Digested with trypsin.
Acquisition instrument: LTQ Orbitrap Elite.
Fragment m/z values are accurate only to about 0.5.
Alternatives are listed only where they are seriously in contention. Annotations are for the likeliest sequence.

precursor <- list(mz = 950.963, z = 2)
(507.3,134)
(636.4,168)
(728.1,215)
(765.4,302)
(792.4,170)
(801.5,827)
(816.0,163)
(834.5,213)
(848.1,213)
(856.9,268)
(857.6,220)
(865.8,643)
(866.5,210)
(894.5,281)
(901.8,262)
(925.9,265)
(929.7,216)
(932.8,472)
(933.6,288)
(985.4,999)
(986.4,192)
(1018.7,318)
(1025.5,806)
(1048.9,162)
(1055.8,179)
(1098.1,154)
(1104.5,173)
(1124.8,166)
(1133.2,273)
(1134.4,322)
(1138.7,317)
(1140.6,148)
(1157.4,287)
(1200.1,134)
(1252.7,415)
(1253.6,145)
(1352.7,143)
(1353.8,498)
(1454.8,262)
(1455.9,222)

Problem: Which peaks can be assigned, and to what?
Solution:
507.3	y4
636.4	y5
765.4	y6
894.5	y7
1025.5	y8
1138.7	y9
1252.7	y10
1353.8	y11
1454.8	y12
728.1	y12++
801.5	y13++
865.8	y14++
901.8	y15++
792.4	y13-H2O++
1253.6	y10 isotope
1455.9	y12 isotope

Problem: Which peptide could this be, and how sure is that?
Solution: VAEFTTNLMEEEEK[Label:13C(6)15N(2)]SK[Label:13C(6)15N(2)], probability 0.99

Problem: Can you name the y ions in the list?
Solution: y4, y5, y6, y7, y8, y9, y10, y11, y12, y13, y14 and y15.

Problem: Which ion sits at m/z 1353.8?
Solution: The m/z 1353.8 peak is y11, meaning the last 11 residues (TNLMEEEEKSK), charge 1+.